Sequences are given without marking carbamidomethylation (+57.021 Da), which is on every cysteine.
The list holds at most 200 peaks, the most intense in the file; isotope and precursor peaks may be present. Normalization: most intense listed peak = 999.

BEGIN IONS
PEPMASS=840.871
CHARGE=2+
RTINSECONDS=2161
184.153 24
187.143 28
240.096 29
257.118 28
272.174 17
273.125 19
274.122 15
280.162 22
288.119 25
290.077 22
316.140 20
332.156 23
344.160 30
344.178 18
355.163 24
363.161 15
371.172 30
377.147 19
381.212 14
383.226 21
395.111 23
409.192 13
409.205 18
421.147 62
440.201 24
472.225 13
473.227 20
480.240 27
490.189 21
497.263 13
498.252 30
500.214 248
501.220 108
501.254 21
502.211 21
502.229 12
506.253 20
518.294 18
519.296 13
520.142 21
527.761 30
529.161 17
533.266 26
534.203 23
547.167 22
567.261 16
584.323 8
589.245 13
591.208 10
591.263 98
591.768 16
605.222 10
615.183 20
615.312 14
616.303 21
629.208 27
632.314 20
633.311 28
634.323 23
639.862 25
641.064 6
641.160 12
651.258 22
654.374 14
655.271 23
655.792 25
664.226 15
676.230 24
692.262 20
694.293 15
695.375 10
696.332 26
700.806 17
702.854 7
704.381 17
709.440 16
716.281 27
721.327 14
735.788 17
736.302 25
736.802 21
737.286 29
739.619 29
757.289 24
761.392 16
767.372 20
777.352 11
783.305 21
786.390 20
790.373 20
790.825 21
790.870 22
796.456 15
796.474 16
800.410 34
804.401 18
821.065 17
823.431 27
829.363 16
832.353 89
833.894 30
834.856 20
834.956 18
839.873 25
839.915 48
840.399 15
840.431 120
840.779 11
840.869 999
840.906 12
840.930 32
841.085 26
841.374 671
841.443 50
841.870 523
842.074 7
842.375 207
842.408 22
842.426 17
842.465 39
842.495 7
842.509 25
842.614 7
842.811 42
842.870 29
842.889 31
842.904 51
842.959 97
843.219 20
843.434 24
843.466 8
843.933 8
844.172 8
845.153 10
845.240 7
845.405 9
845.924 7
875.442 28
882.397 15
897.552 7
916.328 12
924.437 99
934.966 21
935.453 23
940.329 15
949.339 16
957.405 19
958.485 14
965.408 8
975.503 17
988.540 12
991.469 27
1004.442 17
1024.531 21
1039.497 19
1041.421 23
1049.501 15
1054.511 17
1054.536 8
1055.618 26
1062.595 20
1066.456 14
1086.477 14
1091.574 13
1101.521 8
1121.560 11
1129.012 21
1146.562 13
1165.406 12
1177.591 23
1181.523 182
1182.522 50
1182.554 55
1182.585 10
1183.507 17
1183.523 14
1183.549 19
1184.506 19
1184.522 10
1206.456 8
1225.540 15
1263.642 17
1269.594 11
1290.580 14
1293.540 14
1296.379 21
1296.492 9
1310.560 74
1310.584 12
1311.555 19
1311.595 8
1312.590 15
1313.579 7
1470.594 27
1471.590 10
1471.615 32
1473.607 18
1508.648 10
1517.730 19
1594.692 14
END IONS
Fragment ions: 344.178 = internal TLE, 371.172 = b3, 500.214 = b4, 501.220 = b4 isotope, 518.294 = y4, 591.263 = y9^2+, 591.768 = y9^2+ isotope, 615.312 = y5-18, 633.311 = y5, 655.792 = y10^2+, 735.788 = y11^2+, 757.289 = b6, 832.353 = precursor-17^2+, 840.869 = precursor^2+, 924.437 = y7, 1066.456 = y8-18, 1181.523 = y9, 1182.522 = y9 isotope, 1293.540 = y10-17, 1310.560 = y10, 1311.555 = y10 isotope, 1470.594 = y11, 1471.590 = y11 isotope
First choice: PLCEPCYQDTLER
Est. probability: 0.99
Alternative assignments: none in contention
Modified residues: only the fixed ones; Molecular formula: C70H109N19O25S2; Protein match: Filamin-binding LIM protein 1 (FBLIM1, Q8WUP2); Position in protein: 230-242; Precursor neutral mass: 1679.727 Da; Order taken from the database: P1-L2, P5-C6, Y7-Q8, T10-R13

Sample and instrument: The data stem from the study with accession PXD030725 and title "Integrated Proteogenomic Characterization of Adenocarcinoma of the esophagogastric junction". The sample derives from Homo sapiens. Tissue ground under liquid nitrogen, lysed, TCA precipitated, trypsin digested; phosphopeptides enriched by IMAC; nanoElute reversed-phase gradient, timsTOF Pro in PASEF mode. Sample details: material: esophagogastric junction tissue. Enzyme: trypsin.